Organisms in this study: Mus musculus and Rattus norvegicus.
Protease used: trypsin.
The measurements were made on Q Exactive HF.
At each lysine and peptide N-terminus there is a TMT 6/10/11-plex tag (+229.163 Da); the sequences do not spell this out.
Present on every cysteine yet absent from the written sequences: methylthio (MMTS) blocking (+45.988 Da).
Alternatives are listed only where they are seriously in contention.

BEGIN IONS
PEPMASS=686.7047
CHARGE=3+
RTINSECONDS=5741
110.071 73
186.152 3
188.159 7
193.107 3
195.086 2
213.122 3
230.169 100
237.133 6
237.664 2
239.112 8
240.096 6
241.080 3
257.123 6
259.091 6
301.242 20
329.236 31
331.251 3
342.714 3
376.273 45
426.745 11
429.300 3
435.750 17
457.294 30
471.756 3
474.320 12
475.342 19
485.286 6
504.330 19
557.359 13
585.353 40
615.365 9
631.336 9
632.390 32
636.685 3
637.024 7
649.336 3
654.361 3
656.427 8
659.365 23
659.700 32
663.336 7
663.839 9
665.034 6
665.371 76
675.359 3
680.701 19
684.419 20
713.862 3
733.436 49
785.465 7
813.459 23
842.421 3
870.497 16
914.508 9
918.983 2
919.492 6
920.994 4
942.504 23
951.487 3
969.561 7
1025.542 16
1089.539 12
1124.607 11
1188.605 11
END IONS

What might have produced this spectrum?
{"VQQVEEM(ox)VHTQQK": "99%"}

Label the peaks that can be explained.
immonium H: 110.071
whole tag: 230.169
internal-VH: 237.133
internal-HT: 239.112
internal-EE-H2O: 241.080
internal-QQ: 257.123
internal-EE: 259.091
a1+: 301.242
b1+: 329.236
y1+: 376.273
y5-H2O++: 426.745
a2+: 429.300
y5++: 435.750
b2+: 457.294
y6++: 485.286
y2+: 504.330
a3+: 557.359
b3+: 585.353
y3-NH3+: 615.365
y3+: 632.390
a4+: 656.427
b9++: 663.336
b9++ M+1: 663.839
precursor-CH4SO+++: 665.371
precursor-H2O+++: 680.701
b4+: 684.419
b10++: 713.862
y4+: 733.436
a5+: 785.465
b5+: 813.459
y5+: 870.497
a6+: 914.508
b6+: 942.504
y6+: 969.561
b7-CH4SO+: 1025.542
b7+: 1089.539
b8-CH4SO+: 1124.607
b8+: 1188.605

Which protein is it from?
Palmdelphin (Palmd, Q9JHU2, Mus musculus), residues 333 to 345 (shared; other genes: 1).

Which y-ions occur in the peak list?
y1, y2, y3, y4, y5 and y6.

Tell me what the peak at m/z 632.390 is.
Peak at m/z 632.390, assigned y3+: the last 3 residues (QQK), charge 1+.

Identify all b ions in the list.
b1, b2, b3, b4, b5, b6, b7, b8, b9 and b10.